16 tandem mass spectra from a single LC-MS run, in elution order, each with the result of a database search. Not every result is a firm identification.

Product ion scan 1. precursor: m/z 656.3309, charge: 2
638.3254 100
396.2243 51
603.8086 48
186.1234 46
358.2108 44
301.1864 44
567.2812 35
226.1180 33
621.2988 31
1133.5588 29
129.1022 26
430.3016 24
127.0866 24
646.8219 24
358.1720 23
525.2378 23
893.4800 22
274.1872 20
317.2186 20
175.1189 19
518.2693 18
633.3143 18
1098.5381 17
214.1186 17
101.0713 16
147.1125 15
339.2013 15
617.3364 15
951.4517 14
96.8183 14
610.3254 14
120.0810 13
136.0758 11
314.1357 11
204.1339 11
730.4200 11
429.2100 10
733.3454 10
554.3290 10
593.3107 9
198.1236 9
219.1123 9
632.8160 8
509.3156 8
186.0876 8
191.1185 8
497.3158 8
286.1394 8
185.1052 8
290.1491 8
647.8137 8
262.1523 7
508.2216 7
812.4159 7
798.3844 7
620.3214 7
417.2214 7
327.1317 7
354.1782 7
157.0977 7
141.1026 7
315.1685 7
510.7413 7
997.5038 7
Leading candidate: [Carbamidomethyl]-GVTGQADEPVPGK
Est. probability: 0.40
Fragment assignments: 101.07 -> imm. Q; 129.10 -> y1-H2O; 147.11 -> y1; 186.12 -> a2; 204.13 -> y2; 214.12 -> b2; 301.19 -> y3; 315.17 -> b3; 354.18 -> b4-H2O; 497.32 -> y5; 647.81 -> prec-NH3++; 812.42 -> y8; 997.50 -> y10; 1098.54 -> y11

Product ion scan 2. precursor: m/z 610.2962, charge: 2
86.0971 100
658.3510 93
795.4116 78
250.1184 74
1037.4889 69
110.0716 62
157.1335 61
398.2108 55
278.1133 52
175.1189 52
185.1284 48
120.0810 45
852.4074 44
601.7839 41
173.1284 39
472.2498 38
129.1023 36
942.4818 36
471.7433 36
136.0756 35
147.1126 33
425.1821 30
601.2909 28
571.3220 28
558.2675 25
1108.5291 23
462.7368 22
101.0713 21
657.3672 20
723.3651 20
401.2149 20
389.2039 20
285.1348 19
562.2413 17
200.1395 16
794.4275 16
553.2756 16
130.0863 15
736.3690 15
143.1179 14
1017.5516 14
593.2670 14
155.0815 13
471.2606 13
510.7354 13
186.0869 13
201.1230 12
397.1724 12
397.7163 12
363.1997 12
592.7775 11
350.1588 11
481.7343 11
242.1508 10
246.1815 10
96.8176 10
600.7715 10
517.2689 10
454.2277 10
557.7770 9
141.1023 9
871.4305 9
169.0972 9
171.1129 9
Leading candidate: NYFHSVAPQ[Deamidated]R
Est. probability: 0.98
Intensity explained: 53%
Fragment assignments: 110.07 -> imm. H; 120.08 -> imm. F; 136.08 -> imm. Y; 141.10 -> int(AP-CO); 143.12 -> int(VA-CO); 169.10 -> int(AP); 171.11 -> int(VA); 175.12 -> y1; 250.12 -> a2; 278.11 -> b2; 285.13 -> int(FH); 389.20 -> y7-H2O++; 398.21 -> y7++; 401.21 -> y3; 425.18 -> b3; 462.74 -> y8-H2O++; 471.74 -> y8++; 472.25 -> y4; 553.28 -> y9++; 562.24 -> b4; 571.32 -> y5; 601.29 -> prec-H2O++; 601.78 -> prec-NH3++; 658.35 -> y6; 795.41 -> y7; 942.48 -> y8

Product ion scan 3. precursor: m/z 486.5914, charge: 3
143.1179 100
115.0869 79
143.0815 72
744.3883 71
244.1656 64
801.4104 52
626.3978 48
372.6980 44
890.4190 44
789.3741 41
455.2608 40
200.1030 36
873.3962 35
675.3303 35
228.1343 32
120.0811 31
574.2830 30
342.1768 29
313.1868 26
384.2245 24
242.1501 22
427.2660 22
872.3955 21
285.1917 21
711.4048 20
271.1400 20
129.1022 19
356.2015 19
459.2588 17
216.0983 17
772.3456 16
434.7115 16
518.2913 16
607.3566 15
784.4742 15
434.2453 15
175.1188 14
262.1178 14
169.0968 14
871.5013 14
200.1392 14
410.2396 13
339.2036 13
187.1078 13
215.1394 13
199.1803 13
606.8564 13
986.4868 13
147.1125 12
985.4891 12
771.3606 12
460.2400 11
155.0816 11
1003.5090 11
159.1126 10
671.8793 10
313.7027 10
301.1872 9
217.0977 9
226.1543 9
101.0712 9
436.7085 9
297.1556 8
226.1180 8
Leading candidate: AAAGALITNTN[Deamidated]SQPK
Est. probability: 0.65
Other possibilities: AAAGALITNTNSQ[Deamidated]PK - 0.35
Fragment assignments under the best match: 101.07 -> imm. Q; 115.09 -> a2; 129.10 -> y1-H2O; 143.08 -> b2; 147.11 -> y1; 200.10 -> int(AAG); 226.15 -> y2-H2O; 242.15 -> int(GAL); 244.17 -> y2; 271.14 -> b4; 313.19 -> int(AGAL); 342.18 -> b5; 427.27 -> a6; 436.71 -> y8-H2O++; 455.26 -> b6; 459.26 -> y4; 574.28 -> y5; 675.33 -> y6; 771.36 -> y7-H2O; 772.35 -> y7-NH3; 789.37 -> y7; 873.40 -> y8-NH3; 890.42 -> y8; 985.49 -> y9-H2O; 986.49 -> y9-NH3; 1003.51 -> y9

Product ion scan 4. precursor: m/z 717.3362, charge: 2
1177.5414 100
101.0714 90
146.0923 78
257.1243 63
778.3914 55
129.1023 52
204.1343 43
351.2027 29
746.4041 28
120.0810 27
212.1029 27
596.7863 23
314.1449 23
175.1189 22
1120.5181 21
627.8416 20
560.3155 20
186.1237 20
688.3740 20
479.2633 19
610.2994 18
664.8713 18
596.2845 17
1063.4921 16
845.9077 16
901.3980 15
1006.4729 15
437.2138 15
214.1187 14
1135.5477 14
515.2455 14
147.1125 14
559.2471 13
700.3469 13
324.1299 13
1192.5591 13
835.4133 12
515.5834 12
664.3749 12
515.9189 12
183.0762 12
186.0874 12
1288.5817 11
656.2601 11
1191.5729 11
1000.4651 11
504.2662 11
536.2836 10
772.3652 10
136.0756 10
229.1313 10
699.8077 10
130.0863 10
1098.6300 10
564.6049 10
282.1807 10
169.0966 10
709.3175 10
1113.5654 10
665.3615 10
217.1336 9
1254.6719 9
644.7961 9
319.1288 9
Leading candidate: [Carbamidomethyl]-AQGGGGGNPAMQFGK
Est. probability: 0.70
Fragment assignments: 101.07 -> a1; 120.08 -> imm. F; 129.10 -> y1-H2O; 130.09 -> y1-NH3; 147.11 -> y1; 169.10 -> int(PA); 186.09 -> int(QG); 186.12 -> y2-H2O; 204.13 -> y2; 212.10 -> int(NP); 229.13 -> a2; 257.12 -> b2; 314.14 -> b3; 351.20 -> y3; 479.26 -> y4; 610.30 -> y5; 644.80 -> y14-NH3++; 778.39 -> y7; 1006.47 -> y10; 1063.49 -> y11; 1120.52 -> y12; 1177.54 -> y13; 1288.58 -> y14-NH3

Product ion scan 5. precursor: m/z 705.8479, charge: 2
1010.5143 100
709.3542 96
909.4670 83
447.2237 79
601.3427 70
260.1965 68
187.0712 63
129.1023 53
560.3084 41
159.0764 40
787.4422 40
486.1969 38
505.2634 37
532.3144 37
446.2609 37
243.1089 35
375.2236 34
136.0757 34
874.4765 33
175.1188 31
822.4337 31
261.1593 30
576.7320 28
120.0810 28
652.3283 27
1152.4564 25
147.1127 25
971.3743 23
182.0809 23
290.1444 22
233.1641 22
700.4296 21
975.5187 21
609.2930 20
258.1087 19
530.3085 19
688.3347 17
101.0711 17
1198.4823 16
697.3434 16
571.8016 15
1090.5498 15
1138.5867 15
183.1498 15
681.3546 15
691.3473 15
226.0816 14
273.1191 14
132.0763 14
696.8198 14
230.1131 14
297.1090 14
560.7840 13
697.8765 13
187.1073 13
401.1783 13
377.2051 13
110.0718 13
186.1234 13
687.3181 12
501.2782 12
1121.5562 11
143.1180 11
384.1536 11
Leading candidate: ASNQTSLGFGATT[Formyl]K
Est. probability: 0.45
Other possibilities: ASNQTSLGFGAT[Formyl]TK - 0.45
Fragment assignments under the best match: 101.07 -> imm. Q; 120.08 -> imm. F; 129.10 -> y1-H2O; 147.11 -> y1; 159.08 -> b2; 230.11 -> int(GAT); 273.12 -> b3; 377.21 -> y3; 384.15 -> b4-NH3; 401.18 -> b4; 505.26 -> y5; 560.78 -> y11-H2O++; 652.33 -> y6; 691.35 -> y7-H2O; 709.35 -> y7; 822.43 -> y8; 909.47 -> y9; 1010.51 -> y10; 1121.56 -> y11-NH3

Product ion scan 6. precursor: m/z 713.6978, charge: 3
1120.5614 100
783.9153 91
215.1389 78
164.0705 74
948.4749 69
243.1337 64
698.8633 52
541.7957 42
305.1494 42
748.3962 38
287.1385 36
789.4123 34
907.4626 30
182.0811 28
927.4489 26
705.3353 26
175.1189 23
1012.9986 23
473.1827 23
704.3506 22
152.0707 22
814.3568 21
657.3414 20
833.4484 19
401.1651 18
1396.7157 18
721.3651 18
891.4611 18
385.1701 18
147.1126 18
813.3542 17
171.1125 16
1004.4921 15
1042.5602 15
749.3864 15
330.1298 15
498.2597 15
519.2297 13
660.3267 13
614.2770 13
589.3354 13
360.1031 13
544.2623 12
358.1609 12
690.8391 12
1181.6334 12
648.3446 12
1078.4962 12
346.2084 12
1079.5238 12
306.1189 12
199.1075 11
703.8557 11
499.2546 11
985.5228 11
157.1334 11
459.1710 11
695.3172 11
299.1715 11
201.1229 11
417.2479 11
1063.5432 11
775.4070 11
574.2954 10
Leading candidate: IEDDVAVTNGGHEVLTAAAQK as its M+1 isotope
Est. probability: 0.99
Intensity explained: 42%
Fragment assignments: 147.11 -> y1; 215.14 -> a2; 243.13 -> b2; 330.13 -> int(DDV); 346.21 -> y3; 358.16 -> b3; 360.10 -> int(EDD); 401.17 -> int(DDVA); 417.25 -> y4; 459.17 -> int(EDDV); 473.18 -> b4; 589.34 -> y6; 648.34 -> y13++; 698.86 -> y14++; 748.40 -> y15++; 775.41 -> y16-NH3++; 783.92 -> y16++; 833.45 -> y17++; 948.47 -> y19++; 1004.49 -> y20-NH3++; 1013.00 -> y20++; 1181.63 -> y12; 1396.72 -> y14

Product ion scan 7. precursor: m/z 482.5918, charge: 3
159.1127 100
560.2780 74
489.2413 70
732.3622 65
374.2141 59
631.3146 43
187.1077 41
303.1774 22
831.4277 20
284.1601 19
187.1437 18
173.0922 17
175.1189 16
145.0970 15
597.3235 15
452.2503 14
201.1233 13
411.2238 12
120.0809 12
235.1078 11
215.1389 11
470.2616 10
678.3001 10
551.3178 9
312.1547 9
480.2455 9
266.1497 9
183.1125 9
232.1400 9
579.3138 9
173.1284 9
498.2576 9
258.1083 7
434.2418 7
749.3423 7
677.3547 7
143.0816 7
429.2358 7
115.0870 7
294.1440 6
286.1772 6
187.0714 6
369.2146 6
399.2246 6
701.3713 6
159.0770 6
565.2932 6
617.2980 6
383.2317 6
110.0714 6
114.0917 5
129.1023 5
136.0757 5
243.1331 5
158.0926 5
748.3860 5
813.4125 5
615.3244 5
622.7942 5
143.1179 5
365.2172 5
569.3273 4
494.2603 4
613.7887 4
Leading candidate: SVVTT[Formyl]VVTAADAAGR
Est. probability: 0.70
Other possibilities: SVVT[Formyl]TVVTAADAAGR - 0.20
Fragment assignments under the best match: 115.09 -> int(AA-CO); 143.08 -> int(AA); 145.10 -> int(TA-CO); 158.09 -> y1-NH3; 159.08 -> int(AD-CO); 159.11 -> a2; 173.09 -> int(TA); 173.13 -> int(VT-CO); 175.12 -> y1; 183.11 -> int(VT-H2O); 187.07 -> int(AD); 187.11 -> b2; 201.12 -> int(VT); 232.14 -> y2; 258.11 -> int(AAD); 286.18 -> b3; 303.18 -> y3; 369.21 -> b4-H2O; 374.21 -> y4; 429.24 -> int(VVTT[Formyl]); 489.24 -> y5; 498.26 -> b5-H2O; 560.28 -> y6; 597.32 -> b6-H2O; 631.31 -> y7; 732.36 -> y8; 813.41 -> y9-H2O; 831.43 -> y9

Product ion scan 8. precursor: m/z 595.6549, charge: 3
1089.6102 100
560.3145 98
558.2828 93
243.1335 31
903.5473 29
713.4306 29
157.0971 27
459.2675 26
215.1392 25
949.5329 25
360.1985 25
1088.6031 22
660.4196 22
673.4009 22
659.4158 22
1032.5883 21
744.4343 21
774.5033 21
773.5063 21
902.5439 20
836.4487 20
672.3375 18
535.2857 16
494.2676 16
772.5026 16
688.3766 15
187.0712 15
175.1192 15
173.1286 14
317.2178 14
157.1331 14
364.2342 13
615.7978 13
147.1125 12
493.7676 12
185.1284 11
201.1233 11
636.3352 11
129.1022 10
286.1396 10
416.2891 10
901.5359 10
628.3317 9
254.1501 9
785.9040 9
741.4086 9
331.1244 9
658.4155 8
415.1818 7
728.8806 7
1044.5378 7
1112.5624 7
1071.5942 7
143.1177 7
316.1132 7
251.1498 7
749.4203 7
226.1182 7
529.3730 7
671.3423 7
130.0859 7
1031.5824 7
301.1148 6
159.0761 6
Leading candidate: LASIENIN[Deamidated]GQAITVANR
Est. probability: 0.95
Other possibilities: LASIENINGQ[Deamidated]AITVANR - 0.05
Intensity explained: 28%
Fragment assignments under the best match: 157.13 -> a2; 175.12 -> y1; 185.13 -> b2; 254.15 -> b3-H2O; 286.14 -> int(IN[Deamidated]G); 301.11 -> int(N[Deamidated]GQ); 360.20 -> y3; 459.27 -> y4; 560.31 -> y5; 628.33 -> b6; 636.34 -> y12++; 673.40 -> y6; 741.41 -> b7; 744.43 -> y7; 836.45 -> y16++; 1044.54 -> y10; 1112.56 -> b11

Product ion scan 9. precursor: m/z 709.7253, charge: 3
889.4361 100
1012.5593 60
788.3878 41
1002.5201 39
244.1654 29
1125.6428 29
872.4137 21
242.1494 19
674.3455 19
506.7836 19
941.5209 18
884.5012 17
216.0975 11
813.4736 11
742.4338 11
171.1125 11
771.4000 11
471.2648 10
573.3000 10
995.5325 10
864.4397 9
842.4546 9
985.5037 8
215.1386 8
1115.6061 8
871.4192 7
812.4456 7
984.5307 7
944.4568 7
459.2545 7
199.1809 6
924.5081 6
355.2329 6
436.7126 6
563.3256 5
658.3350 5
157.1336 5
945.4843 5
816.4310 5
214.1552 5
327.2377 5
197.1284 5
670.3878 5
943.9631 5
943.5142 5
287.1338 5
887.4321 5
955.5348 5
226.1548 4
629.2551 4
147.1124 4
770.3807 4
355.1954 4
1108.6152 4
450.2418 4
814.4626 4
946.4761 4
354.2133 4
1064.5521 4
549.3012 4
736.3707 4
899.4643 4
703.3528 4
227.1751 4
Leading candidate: AVAIMK[Carbamidomethyl]AAAGALITNTNSQPK
Est. probability: 0.50
Other possibilities: AVAIM[Carbamidomethyl]KAAAGALITNTNSQPK - 0.20
Fragment assignments under the best match: 147.11 -> y1; 171.11 -> b2; 197.13 -> int(IT-H2O); 199.18 -> int(LI-CO); 214.16 -> a3; 215.14 -> int(IT); 216.10 -> int(TN); 226.15 -> y2-H2O; 227.18 -> int(LI); 242.15 -> b3; 244.17 -> y2; 327.24 -> a4; 354.21 -> y3-H2O; 355.20 -> y3-NH3; 355.23 -> b4; 436.71 -> y8-NH3++; 459.25 -> y4; 471.26 -> b10++; 506.78 -> b11++; 549.30 -> y10-H2O++; 563.33 -> b12++; 573.30 -> y5; 670.39 -> b14++; 674.35 -> y6; 742.43 -> b7; 770.38 -> y7-H2O; 788.39 -> y7; 812.45 -> y16-H2O++; 871.42 -> y8-H2O; 872.41 -> y8-NH3; 884.50 -> b9; 889.44 -> y8; 941.52 -> b10; 943.51 -> y18++; 995.53 -> b11-NH3; 1002.52 -> y9; 1012.56 -> b11; 1108.62 -> b12-NH3; 1115.61 -> y10; 1125.64 -> b12

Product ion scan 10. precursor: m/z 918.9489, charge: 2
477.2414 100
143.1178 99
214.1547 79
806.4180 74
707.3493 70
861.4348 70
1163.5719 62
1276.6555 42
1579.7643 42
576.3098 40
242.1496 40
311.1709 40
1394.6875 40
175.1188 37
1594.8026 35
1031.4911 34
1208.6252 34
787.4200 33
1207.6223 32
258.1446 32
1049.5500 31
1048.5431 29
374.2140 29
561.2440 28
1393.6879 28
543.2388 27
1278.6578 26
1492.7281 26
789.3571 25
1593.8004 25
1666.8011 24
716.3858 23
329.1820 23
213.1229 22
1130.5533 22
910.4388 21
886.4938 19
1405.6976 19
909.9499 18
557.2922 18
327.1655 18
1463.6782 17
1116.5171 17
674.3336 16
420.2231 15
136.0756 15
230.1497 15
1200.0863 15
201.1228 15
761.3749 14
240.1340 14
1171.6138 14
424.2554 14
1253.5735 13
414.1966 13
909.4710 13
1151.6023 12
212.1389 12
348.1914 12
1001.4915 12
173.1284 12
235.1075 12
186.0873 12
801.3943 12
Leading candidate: [Carbamidomethyl]-LSSSELDEIVMVGGSTR
Est. probability: 0.75
Fragment assignments: 143.12 -> a1; 175.12 -> y1; 230.15 -> a2; 240.13 -> b2-H2O; 258.14 -> b2; 327.17 -> b3-H2O; 414.20 -> b4-H2O; 420.22 -> y4; 477.24 -> y5; 543.24 -> b5-H2O; 576.31 -> y6; 674.33 -> b6; 707.35 -> y7; 789.36 -> b7; 806.42 -> y8; 909.95 -> prec-H2O++; 910.44 -> prec-NH3++; 1031.49 -> b9; 1048.54 -> y10; 1049.55 -> y10 isotope; 1130.55 -> b10; 1163.57 -> y11; 1276.66 -> y12; 1405.70 -> y13; 1492.73 -> y14; 1579.76 -> y15; 1666.80 -> y16

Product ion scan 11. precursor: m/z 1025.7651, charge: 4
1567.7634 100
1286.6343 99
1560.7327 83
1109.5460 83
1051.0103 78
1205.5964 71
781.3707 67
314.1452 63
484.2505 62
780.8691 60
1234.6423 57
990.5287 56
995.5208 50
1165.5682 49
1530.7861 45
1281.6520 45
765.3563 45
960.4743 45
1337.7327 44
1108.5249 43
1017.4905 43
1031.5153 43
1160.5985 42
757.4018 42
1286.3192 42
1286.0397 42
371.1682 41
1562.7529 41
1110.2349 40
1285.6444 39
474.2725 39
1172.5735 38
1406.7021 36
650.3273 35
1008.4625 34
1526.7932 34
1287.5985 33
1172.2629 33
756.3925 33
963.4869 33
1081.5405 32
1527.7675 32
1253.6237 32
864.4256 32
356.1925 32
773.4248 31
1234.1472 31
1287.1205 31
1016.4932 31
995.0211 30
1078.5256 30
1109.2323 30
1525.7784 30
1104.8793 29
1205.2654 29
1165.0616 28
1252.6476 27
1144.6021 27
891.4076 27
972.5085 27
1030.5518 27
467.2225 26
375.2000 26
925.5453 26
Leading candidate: NQAGLTEATSAELDAGTPHPVIHLLPEQQDVVDLGGTM[Oxidation]R as its M+3 isotope
Est. probability: 0.90
Intensity explained: 38%
Fragment assignments: 314.15 -> b3; 371.17 -> b4; 467.22 -> b5-NH3; 484.25 -> b5; 650.33 -> y6; 765.36 -> y7; 780.87 -> y14++; 781.37 -> y14++ isotope; 864.43 -> y8; 963.49 -> y9; 1078.53 -> y10; 1104.88 -> y31+++; 1205.27 -> y34+++; 1205.60 -> y34+++ isotope; 1234.15 -> y22++; 1234.64 -> y22++ isotope; 1285.64 -> y37+++; 1286.63 -> b13; 1560.73 -> y14; 1567.76 -> b30++

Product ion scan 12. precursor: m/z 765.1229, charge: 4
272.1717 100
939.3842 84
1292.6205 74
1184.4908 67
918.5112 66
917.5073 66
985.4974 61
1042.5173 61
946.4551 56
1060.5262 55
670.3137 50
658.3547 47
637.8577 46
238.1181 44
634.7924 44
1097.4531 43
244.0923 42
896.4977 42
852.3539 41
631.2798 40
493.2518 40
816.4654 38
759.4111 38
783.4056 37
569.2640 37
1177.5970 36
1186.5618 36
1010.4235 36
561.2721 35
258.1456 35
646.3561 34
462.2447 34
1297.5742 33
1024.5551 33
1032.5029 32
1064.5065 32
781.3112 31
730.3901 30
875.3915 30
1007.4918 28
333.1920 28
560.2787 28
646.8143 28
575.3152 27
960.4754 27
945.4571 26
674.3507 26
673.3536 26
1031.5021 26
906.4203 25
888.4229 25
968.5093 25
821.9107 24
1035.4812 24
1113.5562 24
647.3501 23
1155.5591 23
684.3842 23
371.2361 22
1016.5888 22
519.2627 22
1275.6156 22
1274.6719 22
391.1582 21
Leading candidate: SAVANAEHNLGLDPASLVISSASADM[Oxidation]GPSMK as its M+1 isotope
Est. probability: 0.90
Intensity explained: 30%
Fragment assignments: 258.15 -> b3; 391.16 -> y7++; 462.24 -> y4; 519.26 -> y5; 646.81 -> b13++; 781.31 -> y7; 821.91 -> b17-H2O++; 852.35 -> y8; 875.39 -> y9-CH4SO; 939.38 -> y9; 1007.49 -> b10; 1010.42 -> y10; 1064.51 -> b11; 1097.45 -> y11; 1177.60 -> b12; 1184.49 -> y12; 1275.62 -> b13-NH3; 1292.62 -> b13; 1297.57 -> y13

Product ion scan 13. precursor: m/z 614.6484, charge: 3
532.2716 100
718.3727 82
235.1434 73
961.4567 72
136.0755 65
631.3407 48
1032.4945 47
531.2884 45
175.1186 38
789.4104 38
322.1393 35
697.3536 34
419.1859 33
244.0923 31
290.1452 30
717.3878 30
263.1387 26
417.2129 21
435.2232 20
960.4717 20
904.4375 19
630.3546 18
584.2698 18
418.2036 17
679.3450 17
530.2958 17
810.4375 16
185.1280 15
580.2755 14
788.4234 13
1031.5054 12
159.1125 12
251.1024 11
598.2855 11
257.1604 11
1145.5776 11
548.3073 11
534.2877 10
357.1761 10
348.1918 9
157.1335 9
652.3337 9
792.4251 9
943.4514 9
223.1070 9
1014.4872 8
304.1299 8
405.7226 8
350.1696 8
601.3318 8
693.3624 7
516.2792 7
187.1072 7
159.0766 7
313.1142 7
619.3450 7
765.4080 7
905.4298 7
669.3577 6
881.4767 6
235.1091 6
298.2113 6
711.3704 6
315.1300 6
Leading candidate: YVSYALLAGDASVLQ[Deamidated]DR
Est. probability: 0.90
Intensity explained: 76%
Fragment assignments: 136.08 -> imm. Y; 157.13 -> int(AL-CO); 159.08 -> int(AS); 159.11 -> int(VS-CO); 175.12 -> y1; 185.13 -> int(AL); 187.11 -> int(VS); 223.11 -> int(SY-CO); 235.11 -> int(YA); 235.14 -> a2; 244.09 -> int(AGD); 251.10 -> int(SY); 263.14 -> b2; 290.15 -> y2; 298.21 -> int(ALL); 304.13 -> int(SYA-H2O); 315.13 -> int(AGDA); 322.14 -> int(SYA); 348.19 -> int(YAL); 350.17 -> b3; 357.18 -> int(LAGD); 419.19 -> y3; 435.22 -> int(SYAL); 532.27 -> y4; 584.27 -> b5; 631.34 -> y5; 669.36 -> a6; 679.35 -> b6-H2O; 697.35 -> b6; 718.37 -> y6; 789.41 -> y7; 792.43 -> b7-H2O; 810.44 -> b7; 881.48 -> b8; 904.44 -> y8; 943.45 -> y9-H2O; 961.46 -> y9; 1014.49 -> y10-H2O; 1032.49 -> y10; 1145.58 -> y11

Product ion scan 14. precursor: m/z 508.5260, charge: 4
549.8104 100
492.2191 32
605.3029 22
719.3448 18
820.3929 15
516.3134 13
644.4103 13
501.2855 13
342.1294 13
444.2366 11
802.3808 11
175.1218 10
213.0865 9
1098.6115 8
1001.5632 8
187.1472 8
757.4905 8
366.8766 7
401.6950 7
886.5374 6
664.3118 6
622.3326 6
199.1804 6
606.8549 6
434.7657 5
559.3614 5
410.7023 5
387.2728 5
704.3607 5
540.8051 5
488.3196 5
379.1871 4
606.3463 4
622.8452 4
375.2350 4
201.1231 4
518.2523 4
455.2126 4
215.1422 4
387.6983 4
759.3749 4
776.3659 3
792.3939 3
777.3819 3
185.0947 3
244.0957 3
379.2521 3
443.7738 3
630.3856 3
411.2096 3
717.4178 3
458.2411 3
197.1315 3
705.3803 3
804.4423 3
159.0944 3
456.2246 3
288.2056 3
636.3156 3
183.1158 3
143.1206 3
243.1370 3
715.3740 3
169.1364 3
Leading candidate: [Carbamidomethyl]-RYDLNTLPDELKELVR
Est. probability: 0.60
Other possibilities: RYD[Carbamidomethyl]LNTLPDELKELVR - 0.10
Fragment assignments under the best match: 175.12 -> y1; 213.09 -> int(PD); 342.13 -> int(PDE); 366.88 -> y9+++; 379.25 -> y6++; 387.27 -> y3; 401.70 -> b6-H2O++; 410.70 -> b6++; 434.77 -> y7-H2O++; 443.77 -> y7++; 455.21 -> int(LPDE); 458.24 -> b7-H2O++; 492.22 -> b3; 501.29 -> y8++; 516.31 -> y4; 540.81 -> y9-H2O++; 549.81 -> y9++; 605.30 -> b4; 606.35 -> y10++; 644.41 -> y5; 705.38 -> y12-NH3++; 719.34 -> b5; 757.49 -> y6; 802.38 -> b6-H2O; 820.39 -> b6; 886.54 -> y7; 1001.56 -> y8; 1098.61 -> y9

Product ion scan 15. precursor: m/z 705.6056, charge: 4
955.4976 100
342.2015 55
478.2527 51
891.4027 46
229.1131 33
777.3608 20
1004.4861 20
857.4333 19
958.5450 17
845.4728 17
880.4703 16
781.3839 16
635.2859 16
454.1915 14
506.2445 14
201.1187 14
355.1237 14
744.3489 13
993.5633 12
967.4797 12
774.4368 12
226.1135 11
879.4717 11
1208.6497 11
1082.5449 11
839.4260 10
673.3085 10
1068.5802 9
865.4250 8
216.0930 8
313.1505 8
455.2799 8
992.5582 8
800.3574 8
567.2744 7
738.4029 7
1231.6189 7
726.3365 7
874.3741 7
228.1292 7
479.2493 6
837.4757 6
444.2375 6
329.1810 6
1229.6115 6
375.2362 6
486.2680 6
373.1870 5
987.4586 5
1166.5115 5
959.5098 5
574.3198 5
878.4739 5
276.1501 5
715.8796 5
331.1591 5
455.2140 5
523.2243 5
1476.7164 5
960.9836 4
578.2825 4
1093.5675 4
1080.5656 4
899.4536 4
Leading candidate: TASALN[Deamidated]GQLPQFIGSTGGLLNAAETEEK as its M+1 isotope
Est. probability: 0.85
Other possibilities: TASALNGQ[Deamidated]LPQFIGSTGGLLNAAETEEK as its M+1 isotope - 0.05
Intensity explained: 29%
Fragment assignments under the best match: 313.15 -> b4-H2O; 329.18 -> int(TGGL); 331.16 -> b4; 373.19 -> int(PQF); 486.27 -> int(LPQF); 506.24 -> y4; 635.29 -> y5; 726.34 -> b8-H2O; 744.35 -> b8; 777.36 -> y7; 839.43 -> b9-H2O; 857.43 -> b9; 874.37 -> y8-NH3; 891.40 -> y8; 987.46 -> y9-NH3; 1004.49 -> y9; 1082.54 -> b11; 1229.61 -> b12; 1231.62 -> y12; 1476.72 -> y15

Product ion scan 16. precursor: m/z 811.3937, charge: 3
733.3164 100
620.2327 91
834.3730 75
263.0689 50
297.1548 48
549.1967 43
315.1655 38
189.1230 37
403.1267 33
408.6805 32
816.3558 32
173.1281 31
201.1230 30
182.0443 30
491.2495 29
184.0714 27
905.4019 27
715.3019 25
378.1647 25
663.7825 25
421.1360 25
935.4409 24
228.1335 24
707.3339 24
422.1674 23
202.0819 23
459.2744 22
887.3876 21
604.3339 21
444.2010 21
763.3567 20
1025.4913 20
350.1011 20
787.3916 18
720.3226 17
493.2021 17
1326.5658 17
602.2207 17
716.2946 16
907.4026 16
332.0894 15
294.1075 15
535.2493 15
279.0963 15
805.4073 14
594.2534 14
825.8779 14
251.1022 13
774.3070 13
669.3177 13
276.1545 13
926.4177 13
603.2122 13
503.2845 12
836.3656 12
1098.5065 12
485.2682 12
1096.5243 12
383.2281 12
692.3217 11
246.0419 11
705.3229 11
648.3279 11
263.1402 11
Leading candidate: DM[Dioxidation]SAQALTAYNQLLDYVINSLG
Est. probability: 0.35
Fragment assignments: 189.12 -> y2; 276.15 -> y3; 485.27 -> y5-H2O; 503.28 -> y5; 1326.57 -> b12

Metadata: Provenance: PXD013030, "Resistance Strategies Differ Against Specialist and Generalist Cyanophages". Sample conditions: organism: Synechococcus; treatment: uninfected. The peptides result from digestion with trypsin. Acquisition: HCD on Q Exactive.